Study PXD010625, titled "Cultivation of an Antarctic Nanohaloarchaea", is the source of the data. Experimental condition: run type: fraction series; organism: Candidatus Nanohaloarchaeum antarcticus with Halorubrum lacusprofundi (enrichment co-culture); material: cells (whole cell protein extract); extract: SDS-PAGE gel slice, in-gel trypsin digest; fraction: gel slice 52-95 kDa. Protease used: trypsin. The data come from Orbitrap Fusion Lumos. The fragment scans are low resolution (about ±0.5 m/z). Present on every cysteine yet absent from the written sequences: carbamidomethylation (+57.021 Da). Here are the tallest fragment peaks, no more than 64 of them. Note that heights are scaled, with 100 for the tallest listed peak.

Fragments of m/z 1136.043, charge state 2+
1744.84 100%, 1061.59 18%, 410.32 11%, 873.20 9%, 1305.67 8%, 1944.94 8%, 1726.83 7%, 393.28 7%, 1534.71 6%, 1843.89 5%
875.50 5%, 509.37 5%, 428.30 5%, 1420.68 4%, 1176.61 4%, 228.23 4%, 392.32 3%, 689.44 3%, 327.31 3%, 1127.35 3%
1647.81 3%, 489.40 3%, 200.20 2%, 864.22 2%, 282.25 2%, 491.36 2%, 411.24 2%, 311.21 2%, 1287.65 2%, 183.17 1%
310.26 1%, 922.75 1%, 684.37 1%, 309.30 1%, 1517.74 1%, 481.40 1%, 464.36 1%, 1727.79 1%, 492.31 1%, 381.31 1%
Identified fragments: 200.20: a(2), 228.23: b(2), 309.30: b(3)-H2O, 310.26: b(3)-NH3, 327.31: b(3), 410.32: b(4)-H2O, 428.30: b(4), 489.40: y(5), 509.37: b(5)-H2O, 689.44: y(7), 873.20: y(17)²⁺, 875.50: y(9), 1061.59: y(11), 1127.35: p-H2O²⁺, 1176.61: y(12), 1287.65: y(13)-H2O, 1305.67: y(13), 1420.68: y(14), 1534.71: y(15), 1647.81: y(16), 1726.83: y(17)-H2O, 1744.84: y(17), 1843.89: y(18), 1944.94: y(19)
Putative IDs:
1) QVVTVPLNDEDGEGEAETGVGR - 0.99
Mods: none; Matched intensity: 88%; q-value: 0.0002; Residues whose order the peaks leave open: Q1-V2, G12-E13, G14-E15, A16-E17, T18-R22